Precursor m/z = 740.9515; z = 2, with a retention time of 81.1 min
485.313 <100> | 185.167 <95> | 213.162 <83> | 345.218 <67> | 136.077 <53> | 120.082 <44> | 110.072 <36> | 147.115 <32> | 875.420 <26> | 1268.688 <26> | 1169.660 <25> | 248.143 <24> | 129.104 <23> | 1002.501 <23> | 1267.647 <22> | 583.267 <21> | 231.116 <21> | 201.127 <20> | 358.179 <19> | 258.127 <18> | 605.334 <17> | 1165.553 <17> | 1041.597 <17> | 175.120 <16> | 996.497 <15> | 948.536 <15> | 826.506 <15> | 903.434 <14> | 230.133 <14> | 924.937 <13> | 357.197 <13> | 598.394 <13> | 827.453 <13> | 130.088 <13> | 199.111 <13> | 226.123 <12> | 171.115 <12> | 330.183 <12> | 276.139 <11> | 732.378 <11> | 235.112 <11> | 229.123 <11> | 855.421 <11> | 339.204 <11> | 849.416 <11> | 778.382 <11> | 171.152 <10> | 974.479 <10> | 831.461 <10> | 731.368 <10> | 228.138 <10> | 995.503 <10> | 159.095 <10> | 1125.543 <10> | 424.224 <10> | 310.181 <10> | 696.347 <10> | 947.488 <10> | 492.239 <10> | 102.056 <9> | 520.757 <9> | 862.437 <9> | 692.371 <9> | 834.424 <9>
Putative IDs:
* LVVGASQDIIPQLK, firm, 99%
Modified residues: none
Elemental formula: C67H117N17O20
Calculated monoisotopic mass: 1479.8661 Da
Precursor mass error: +15.1 ppm
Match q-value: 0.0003
Species: Homo sapiens
Precursor neutral mass: 1479.888 Da
Specificity: one end was not made by the enzyme
Order taken from the database: L1-V2, G4-A5, S6-Q7, D8-I9, P11-L13
Annotation: 147.12 y1; 485.31 y4; 598.39 y5; 826.51 y7; 1041.60 y9; 1169.66 y11; 213.16 b2; 129.10 y1-H2O; 130.09 y1-NH3; 185.17 a2; 228.14 int. VGA; 339.20 int. IPQ

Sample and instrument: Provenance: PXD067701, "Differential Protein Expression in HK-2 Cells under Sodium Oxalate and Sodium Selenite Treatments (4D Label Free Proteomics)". Sample origin: Homo sapiens. Proteins were digested with trypsin. Instrument: Q Exactive; fragmentation: HCD.